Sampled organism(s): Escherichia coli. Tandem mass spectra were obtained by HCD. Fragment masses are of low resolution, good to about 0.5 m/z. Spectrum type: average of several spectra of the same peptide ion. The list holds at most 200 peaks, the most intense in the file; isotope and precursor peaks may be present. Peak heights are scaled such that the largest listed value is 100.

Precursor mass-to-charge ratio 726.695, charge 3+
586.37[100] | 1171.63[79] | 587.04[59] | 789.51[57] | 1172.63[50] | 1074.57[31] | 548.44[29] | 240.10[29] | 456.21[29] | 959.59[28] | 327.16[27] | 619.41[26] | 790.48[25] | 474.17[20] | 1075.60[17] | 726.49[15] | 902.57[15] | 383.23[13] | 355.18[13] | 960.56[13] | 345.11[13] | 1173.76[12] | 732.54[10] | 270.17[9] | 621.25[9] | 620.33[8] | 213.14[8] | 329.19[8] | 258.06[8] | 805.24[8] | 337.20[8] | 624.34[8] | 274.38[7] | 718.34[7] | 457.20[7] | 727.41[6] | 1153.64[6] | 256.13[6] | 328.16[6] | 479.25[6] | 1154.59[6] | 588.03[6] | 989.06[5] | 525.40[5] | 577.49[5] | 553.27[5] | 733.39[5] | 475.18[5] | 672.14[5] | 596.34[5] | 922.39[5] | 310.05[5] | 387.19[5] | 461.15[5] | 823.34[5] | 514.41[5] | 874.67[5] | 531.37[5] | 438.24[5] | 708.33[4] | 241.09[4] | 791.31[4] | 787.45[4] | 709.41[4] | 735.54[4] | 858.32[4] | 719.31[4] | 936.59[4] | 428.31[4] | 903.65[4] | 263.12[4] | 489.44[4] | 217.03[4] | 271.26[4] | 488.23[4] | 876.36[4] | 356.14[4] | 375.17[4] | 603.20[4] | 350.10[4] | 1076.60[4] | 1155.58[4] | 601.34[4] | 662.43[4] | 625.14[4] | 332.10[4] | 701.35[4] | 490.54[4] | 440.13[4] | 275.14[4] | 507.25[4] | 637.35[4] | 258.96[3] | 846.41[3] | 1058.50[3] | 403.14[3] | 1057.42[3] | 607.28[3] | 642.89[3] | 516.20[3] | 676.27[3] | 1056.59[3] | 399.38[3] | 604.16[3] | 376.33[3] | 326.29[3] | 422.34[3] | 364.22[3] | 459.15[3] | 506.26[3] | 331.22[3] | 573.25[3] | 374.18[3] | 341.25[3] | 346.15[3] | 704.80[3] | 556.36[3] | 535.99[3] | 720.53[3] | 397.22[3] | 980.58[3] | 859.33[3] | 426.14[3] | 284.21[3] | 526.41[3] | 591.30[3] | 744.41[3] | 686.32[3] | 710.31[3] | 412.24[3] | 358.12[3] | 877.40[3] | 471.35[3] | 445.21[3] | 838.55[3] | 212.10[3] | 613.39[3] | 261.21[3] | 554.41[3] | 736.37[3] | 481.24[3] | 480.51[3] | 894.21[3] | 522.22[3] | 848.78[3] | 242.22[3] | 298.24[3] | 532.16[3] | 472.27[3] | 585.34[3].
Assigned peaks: 548.44 (y4), 619.41 (y5), 732.54 (y6), 789.51 (y7), 902.57 (y8), 959.59 (y9), 1074.57 (y10), 1171.63 (y11), 586.37 (y11++), 258.06 (b2), 345.11 (b3), 474.17 (b4), 621.25 (b5), 823.34 (b7), 270.17 (y2-H2O), 240.10 (b2-H2O), 327.16 (b3-H2O), 456.21 (b4-H2O), 475.18 (b4 M+1), 620.33 (y5 M+1), 733.39 (y6 M+1), 790.48 (y7 M+1), 903.65 (y8 M+1), 960.56 (y9 M+1), 1075.60 (y10 M+1), 1172.63 (y11 M+1)
Call: (ac)-SQSEFDSALPN(deam)GIGLAPYLR (prob. 99%)
Matched intensity: 52%
Backbone bonds with an ion: 13 of 19
Organism: Escherichia coli
Order not fixed by the main ion series: S1-Q2, D6-S7, A8-L9, P17-R20